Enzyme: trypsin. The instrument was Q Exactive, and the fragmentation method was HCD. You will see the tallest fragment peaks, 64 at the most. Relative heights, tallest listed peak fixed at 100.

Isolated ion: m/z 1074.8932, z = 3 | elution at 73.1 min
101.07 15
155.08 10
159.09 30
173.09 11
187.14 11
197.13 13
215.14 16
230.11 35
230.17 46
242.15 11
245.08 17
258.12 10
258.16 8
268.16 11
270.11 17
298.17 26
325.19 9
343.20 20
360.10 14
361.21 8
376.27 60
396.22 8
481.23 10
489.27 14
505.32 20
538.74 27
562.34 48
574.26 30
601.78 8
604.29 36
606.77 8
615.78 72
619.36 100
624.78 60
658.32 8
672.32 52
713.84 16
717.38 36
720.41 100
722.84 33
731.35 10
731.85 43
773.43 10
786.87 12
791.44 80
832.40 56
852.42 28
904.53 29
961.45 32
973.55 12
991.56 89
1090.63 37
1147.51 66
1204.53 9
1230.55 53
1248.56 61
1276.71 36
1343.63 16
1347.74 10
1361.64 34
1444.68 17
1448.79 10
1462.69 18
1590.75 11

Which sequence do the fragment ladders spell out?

The precursor ion at m/z 1074.8932 carries charge 3+, so its neutral mass is 3221.658 Da.

y series, C-terminal end first, starting from the mass of water plus a proton (19.018):
y1 376.27: +357.25 = K(+229.16)
y2 505.32: +129.05 = E
y3 562.34: +57.02 = G
y4 619.36: +57.02 = G
y5 720.41: +101.05 = T
y6 791.44: +71.03 = A
y7 904.53: +113.09 = L/I
y8 991.56: +87.03 = S
y9 1090.63: +99.07 = V
y10 1276.71: +186.08 = W
y11 1347.74: +71.03 = A
y12 1448.79: +101.05 = T
The last y ion falls 1773.88 short of MH+, which corresponds to an unread stretch

Stepping through the b ions from the N-terminus, beginning from a proton (1.007):
b1 361.21: +360.20 = M with the terminal +229.16
b2 489.27: +128.06 = Q
b3 604.29: +115.02 = D
b4 717.38: +113.09 = L/I
b5 832.40: +115.02 = D
b6 961.45: +129.05 = E
b ion 1147.51: +186.06 = a gap (could be W, or A + D, or E + G, in either order)
b ion 1248.56: +101.05 = T
b ion 1361.64: +113.08 = L/I
b ion 1462.69: +101.05 = T
b ion 1590.75: +128.06 = Q

Between the cleavages of b 1590.75 and y 1448.79, by the precursor mass: 184.13 = a gap (could be A + L/I, in either order)

Combined: [TMT6plex]-MQDLDE{186.06}TLTQ{184.13}TAWVSLATGGEK[TMT6plex]. These steps give only the mass of each gap. Read L as L or I.

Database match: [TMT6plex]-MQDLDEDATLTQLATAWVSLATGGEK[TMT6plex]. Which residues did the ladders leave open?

Gap 186.06 -> DA (186.064)
Gap 184.13 -> LA (184.121)
Whole peptide: calculated 3221.653 Da, measured 3221.658.

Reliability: firm, 99%
Fragment annotation:
  101.07 Q immonium
  155.08 int. AT-H2O
  159.09 W immonium
  173.09 int. AT
  187.14 int. TL-CO
  197.13 int. TL-H2O
  215.14 int. TL
  230.11 int. TQ
  230.17 tag ion
  242.15 int. QL
  245.08 int. DE
  258.12 int. AW
  325.19 int. LTQ-H2O
  343.20 int. LTQ
  360.10 int. DED
  361.21 b1
  376.27 y1
  396.22 y6(2+)
  489.27 b2
  505.32 y2
  562.34 y3
  604.29 b3
  619.36 y4
  717.38 b4
  720.41 y5
  773.43 y6-H2O
  791.44 y6
  832.40 b5
  904.53 y7
  961.45 b6
  973.55 y8-H2O
  991.56 y8
  1090.63 y9
  1147.51 b8
  1230.55 b9-H2O
  1248.56 b9
  1276.71 y10
  1343.63 b10-H2O
  1347.74 y11
  1361.64 b10
  1444.68 b11-H2O
  1448.79 y12
  1462.69 b11
  1590.75 b12